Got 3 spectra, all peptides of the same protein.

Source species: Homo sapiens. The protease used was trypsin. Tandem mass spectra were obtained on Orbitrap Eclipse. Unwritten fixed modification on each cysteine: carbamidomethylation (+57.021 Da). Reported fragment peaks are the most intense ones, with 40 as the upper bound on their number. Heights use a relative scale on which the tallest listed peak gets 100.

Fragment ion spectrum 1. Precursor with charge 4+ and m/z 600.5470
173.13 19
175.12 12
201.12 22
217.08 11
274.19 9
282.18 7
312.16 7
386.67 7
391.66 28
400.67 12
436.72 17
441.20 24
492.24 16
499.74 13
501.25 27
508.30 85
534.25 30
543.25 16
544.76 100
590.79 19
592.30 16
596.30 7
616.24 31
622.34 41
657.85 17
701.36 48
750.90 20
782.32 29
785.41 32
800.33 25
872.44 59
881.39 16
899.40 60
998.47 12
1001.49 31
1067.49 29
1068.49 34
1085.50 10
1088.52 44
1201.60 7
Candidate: TPEQCPSVVSLLSESYNPHVR
Probability correct: 90%
Other contenders: PTEQCPSVVSLLSESYNPHVR, 10%
Identified fragments for the leading candidate:
internal-SL-CO: 173.13
y1+: 175.12
internal-SL: 201.12
internal-SE: 217.08
y2+: 274.19
y7++: 436.72
y8-H2O++: 492.24
y8++: 501.25
y4+: 508.30
y9++: 544.76
y10-H2O++: 592.30
precursor-NH3++++: 596.30
b5+: 616.24
y5+: 622.34
y11++: 657.85
y12++: 701.36
y13++: 750.90
b7-H2O+: 782.32
y6+: 785.41
b7+: 800.33
y7+: 872.44
b8-H2O+: 881.39
b8+: 899.40
b9+: 998.47
y8+: 1001.49
b10-H2O+: 1067.49
b10-H2O+ isotope: 1068.49
b10+: 1085.50
y9+: 1088.52
y10+: 1201.60

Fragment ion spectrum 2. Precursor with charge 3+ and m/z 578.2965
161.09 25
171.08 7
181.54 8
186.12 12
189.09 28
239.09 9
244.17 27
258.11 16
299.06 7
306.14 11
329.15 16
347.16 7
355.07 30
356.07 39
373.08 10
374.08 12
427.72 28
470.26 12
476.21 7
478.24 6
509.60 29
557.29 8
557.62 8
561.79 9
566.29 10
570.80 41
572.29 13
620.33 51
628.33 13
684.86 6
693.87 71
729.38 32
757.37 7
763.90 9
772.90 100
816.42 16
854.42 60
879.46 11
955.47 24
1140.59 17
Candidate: TSSAFVGKTPEASPEPK
Probability correct: 99%
Other contenders: none
Identified fragments:
a2+: 161.09
b2-H2O+: 171.08
internal-GK: 186.12
b2+: 189.09
y2+: 244.17
b3-H2O+: 258.11
internal-SAF: 306.14
b4-H2O+: 329.15
b4+: 347.16
y8++: 427.72
y4+: 470.26
b5-H2O+: 476.21
y9++: 478.24
y5+: 557.29
y11-H2O++: 561.79
y11++: 570.80
precursor-H2O+++: 572.29
y12++: 620.33
y6+: 628.33
y13-H2O++: 684.86
y13++: 693.87
y14++: 729.38
y7+: 757.37
y15-H2O++: 763.90
y15++: 772.90
y16++: 816.42
y8+: 854.42
b9+: 879.46
y9+: 955.47
y11+: 1140.59

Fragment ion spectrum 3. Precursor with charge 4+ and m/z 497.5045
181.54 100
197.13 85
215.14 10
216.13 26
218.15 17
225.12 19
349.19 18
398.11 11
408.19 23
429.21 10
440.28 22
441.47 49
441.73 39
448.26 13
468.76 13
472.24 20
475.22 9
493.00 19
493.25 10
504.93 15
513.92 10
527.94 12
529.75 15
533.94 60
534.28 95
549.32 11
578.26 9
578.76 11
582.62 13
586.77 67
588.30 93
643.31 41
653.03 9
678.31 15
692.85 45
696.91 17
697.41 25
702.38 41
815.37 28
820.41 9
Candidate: [Gln->pyro-Glu]-QLYSKVINDKHDDVMAK
Probability correct: 99%
Other contenders: none
Identified fragments:
a2+: 197.13
internal-SK: 216.13
y2+: 218.15
b2+: 225.12
y3+: 349.19
y7++: 408.19
y11+++: 429.21
y15++++: 441.47
y15++++ isotope: 441.73
y4+: 448.26
y8++: 472.24
b4+: 475.22
precursor-H2O++++: 493.00
precursor-NH3++++: 493.25
y13+++: 504.93
b13+++: 513.92
y9++: 529.75
y14+++: 533.94
y14+++ isotope: 534.28
y10-NH3++: 578.26
y10-NH3++ isotope: 578.76
y10++: 586.77
y15+++: 588.30
y11++: 643.31
y6+: 678.31
y12++: 692.85
b6+: 702.38
y7+: 815.37

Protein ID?
26S proteasome non-ATPase regulatory subunit 1 (PSMD1, Q99460).

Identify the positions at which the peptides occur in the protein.
TSSAFVGKTPEASPEPK (303-319), TPEQCPSVVSLLSESYNPHVR (629-649), QLYSKVINDKHDDVMAK (711-727).

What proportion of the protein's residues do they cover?
They account for 55 of the protein's 953 residues (6%).